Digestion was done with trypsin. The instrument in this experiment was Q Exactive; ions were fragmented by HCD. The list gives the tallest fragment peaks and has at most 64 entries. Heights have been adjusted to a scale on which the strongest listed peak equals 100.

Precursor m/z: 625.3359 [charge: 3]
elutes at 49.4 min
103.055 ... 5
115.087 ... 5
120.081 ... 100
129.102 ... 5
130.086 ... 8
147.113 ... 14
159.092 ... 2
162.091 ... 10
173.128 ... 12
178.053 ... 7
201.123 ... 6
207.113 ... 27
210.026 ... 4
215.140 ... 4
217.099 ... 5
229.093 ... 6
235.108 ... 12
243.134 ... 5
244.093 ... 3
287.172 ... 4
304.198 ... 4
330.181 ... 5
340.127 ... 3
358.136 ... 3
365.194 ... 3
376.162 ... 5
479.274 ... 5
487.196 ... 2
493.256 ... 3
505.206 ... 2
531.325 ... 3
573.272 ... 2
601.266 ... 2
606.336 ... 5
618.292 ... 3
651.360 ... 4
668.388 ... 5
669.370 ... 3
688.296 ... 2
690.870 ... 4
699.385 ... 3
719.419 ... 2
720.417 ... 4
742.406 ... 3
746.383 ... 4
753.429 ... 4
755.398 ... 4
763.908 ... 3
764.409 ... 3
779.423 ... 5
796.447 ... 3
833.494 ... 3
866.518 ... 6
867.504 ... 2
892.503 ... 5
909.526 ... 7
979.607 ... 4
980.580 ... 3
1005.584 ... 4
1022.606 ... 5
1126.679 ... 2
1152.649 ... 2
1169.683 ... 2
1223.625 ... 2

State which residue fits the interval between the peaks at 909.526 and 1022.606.
The peaks are 113.080 apart, matching leucine or isoleucine (L/I) with residue mass 113.084.

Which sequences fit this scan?
FSLENNFLLQHNIR(cit)K
P(correct): 0.90

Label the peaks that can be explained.
- y1, 147.113
- y2, 304.198
- y4, 531.325
- y5, 668.388
- y6, 796.447
- y7, 909.526
- y8, 1022.606
- y9, 1169.683
- y11++, 699.385
- y12++, 763.908
- b2, 235.108
- y1-H2O, 129.102
- y1-NH3, 130.086
- y2-NH3, 287.172
- y5-NH3, 651.360
- y6-NH3, 779.423
- y7-NH3, 892.503
- y8-NH3, 1005.584
- y9-NH3, 1152.649
- y11-NH3++, 690.870
- y12-NH3++, 755.398
- b2-H2O, 217.099
- b3-H2O, 330.181
- b5-H2O, 573.272
- b6-NH3, 688.296
- a2, 207.113
- internal-SL-CO, 173.128
- internal-SL, 201.123
- internal-LE-CO, 215.140
- internal-NN, 229.093
- internal-LE, 243.134
- internal-EN, 244.093
- internal-ENN-H2O, 340.127
- internal-ENN, 358.136
- internal-HNI, 365.194
- internal-NNF, 376.162
- internal-LQHN, 493.256
- internal-ENNF, 505.206
- immonium F, 120.081
- y12++ isotope, 764.409